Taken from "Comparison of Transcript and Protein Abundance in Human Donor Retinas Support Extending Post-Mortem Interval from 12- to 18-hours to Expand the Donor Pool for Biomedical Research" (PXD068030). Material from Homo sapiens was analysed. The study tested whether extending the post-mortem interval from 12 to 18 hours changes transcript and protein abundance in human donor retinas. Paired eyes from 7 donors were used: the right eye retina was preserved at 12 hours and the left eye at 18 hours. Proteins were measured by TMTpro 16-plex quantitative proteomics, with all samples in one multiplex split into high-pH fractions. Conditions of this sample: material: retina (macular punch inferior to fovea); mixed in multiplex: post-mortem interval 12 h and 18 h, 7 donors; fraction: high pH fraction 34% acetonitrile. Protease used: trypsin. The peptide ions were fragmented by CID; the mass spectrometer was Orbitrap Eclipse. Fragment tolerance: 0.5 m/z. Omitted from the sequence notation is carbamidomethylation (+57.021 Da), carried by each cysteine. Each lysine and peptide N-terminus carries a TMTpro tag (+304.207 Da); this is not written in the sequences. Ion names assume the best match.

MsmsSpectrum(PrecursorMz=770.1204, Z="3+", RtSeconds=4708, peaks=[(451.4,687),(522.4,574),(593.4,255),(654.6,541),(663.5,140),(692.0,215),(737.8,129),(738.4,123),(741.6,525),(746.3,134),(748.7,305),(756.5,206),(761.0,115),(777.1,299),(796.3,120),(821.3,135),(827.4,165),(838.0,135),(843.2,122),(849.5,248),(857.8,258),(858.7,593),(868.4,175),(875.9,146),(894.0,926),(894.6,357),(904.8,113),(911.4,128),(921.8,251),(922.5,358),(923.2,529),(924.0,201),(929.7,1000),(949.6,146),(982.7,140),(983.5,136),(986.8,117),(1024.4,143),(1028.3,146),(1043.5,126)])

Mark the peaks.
[(451.4, "y1 +K"), (522.4, "y2 +A"), (593.4, "y3 +A"), (756.5, "y4 +Y"), (827.4, "y5 +A"), (821.3, "y14²⁺"), (663.5, "b10²⁺"), (692.0, "b11²⁺ +G"), (741.6, "b12²⁺ +V"), (777.1, "b13²⁺ +A"), (858.7, "b14²⁺ +Y"), (894.0, "b15²⁺ +A"), (929.7, "b16²⁺ +A"), (738.4, "y4-H2O"), (654.6, "b10-H2O²⁺"), (849.5, "b14-H2O²⁺")]

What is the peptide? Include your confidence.
SYLVTGVTTVGVAYAAK
Match probability: 99%

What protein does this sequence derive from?
Putative cytochrome b-c1 complex subunit Rieske-like protein 1 (UQCRFS1P1, P0C7P4), residues 123 to 139 (not unique: other genes encoding it, 1).

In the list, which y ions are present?
y1, y2, y3, y4, y5 and y14.

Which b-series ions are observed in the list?
b10, b11, b12, b13, b14, b15 and b16.

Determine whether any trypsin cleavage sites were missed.
No site was missed.